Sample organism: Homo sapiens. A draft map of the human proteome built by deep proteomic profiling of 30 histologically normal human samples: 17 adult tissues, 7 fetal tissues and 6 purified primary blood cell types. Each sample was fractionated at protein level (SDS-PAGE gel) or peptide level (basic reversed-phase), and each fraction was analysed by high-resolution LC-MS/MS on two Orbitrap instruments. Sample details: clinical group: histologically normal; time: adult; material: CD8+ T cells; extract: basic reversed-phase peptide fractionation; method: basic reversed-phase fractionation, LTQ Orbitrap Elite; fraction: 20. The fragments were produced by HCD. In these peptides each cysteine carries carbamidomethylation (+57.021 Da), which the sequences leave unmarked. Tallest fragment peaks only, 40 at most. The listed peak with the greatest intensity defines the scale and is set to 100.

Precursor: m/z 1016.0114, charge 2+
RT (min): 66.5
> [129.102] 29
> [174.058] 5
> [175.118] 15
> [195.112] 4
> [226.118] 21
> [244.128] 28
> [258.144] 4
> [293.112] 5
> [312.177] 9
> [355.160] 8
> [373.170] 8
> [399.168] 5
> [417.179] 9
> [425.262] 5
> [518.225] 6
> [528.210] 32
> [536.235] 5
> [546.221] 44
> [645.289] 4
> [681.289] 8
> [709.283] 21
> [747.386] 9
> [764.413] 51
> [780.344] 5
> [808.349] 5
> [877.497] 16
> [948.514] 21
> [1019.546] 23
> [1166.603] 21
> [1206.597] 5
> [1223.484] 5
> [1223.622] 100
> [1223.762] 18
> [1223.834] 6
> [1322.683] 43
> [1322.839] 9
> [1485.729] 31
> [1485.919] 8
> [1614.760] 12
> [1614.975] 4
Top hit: (ac)-MDKEYVGFAALPNQLHR
Match probability: 99%
Monoisotopic mass: 2030.0044 Da
Mass error: +1.9 ppm
Matched intensity: 39%
Species: Homo sapiens
Assigned peaks:
174.058 → b1
175.118 → y1
312.177 → y2
355.160 → internal DKE-H2O
373.170 → internal DKE
399.168 → b3-H2O
417.179 → b3
425.262 → y3
518.225 → a4
528.210 → b4-H2O
536.235 → internal DKEY
546.221 → b4
681.289 → a5
709.283 → b5
747.386 → y6-NH3
764.413 → y6
808.349 → b6
877.497 → y7